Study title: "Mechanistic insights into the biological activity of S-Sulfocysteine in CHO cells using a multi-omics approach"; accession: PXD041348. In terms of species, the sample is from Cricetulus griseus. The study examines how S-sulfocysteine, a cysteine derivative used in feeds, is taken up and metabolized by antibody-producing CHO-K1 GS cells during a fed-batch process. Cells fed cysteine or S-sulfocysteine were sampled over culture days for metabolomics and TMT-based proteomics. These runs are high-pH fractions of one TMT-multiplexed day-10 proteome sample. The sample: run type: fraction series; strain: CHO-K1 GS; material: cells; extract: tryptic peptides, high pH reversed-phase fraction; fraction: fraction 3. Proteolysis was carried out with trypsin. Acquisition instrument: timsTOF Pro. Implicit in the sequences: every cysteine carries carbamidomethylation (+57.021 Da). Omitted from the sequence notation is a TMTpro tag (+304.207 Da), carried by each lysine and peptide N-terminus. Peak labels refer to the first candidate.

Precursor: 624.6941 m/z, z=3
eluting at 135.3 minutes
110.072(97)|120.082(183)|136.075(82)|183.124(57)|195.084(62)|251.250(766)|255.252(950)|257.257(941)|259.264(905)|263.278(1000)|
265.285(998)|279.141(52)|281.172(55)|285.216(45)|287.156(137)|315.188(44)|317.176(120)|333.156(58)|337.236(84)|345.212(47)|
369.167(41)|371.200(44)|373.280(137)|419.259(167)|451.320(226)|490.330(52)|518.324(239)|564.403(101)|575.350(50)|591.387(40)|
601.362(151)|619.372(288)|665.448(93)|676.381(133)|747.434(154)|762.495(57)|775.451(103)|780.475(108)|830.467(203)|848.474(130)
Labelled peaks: 451.320 [y1 +K] | 564.403 [y2 +L] | 665.448 [y3 +T] | 780.475 [y4 +D] | 419.259 [b1 +N] | 518.324 [b2 +V] | 619.372 [b3 +T] | 747.434 [b4 +Q] | 848.474 [b5 +T] | 601.362 [b3-H2O] | 830.467 [b5-H2O] | 490.330 [a2] | 591.387 [a3]
Assignment: NVTQTLMDTLK
Confidence: 99%
Molecular formula: C69[13C]14H144N16[15N]4O25S
Precursor error: -4.2 ppm
Bonds covered: 9 of 10
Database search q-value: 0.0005
Neutral mass: 1871.060 Da
Stretches of unproven order: L6-M7